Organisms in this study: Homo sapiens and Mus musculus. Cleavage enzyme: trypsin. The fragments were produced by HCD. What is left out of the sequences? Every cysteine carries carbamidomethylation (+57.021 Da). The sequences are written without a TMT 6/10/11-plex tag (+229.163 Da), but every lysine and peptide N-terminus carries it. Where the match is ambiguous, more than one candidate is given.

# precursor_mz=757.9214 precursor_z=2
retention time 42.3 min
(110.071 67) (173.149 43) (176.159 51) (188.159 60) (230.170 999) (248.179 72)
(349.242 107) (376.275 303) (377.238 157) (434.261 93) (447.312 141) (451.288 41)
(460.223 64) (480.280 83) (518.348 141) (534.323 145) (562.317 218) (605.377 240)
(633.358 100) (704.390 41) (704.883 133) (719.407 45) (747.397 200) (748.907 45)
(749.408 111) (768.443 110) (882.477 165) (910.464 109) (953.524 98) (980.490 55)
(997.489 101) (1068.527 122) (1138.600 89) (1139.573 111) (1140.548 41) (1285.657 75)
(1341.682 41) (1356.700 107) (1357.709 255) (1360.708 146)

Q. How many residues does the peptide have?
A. Residues: 10.

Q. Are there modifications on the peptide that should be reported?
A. Modifications to report: none.

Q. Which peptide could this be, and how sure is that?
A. FGQANYSAAK - 99%

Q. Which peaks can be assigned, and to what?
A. [(230.170, "cleaved tag"), (376.275, "y1"), (605.377, "y4"), (562.317, "b3"), (747.397, "b5"), (882.477, "y6"), (377.238, "b1"), (534.323, "a3"), (447.312, "y2"), (518.348, "y3"), (1068.527, "b8"), (1139.573, "b9"), (749.408, "parent-NH3 2+"), (768.443, "y5"), (910.464, "b6"), (349.242, "a1"), (997.489, "b7"), (633.358, "b4"), (953.524, "y7"), (434.261, "b2"), (1138.600, "y9"), (748.907, "parent-H2O 2+"), (719.407, "a5")]

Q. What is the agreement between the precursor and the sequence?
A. Calculation gives m/z 757.9220, hence an error of -0.8 ppm.

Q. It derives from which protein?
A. Peroxisomal multifunctional enzyme type 2 (HSD17B4, P51659, Homo sapiens), residues 159 to 168 (other genes whose proteins hold it: 1).

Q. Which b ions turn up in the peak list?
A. b1, b2, b3, b4, b5, b6, b7, b8 and b9.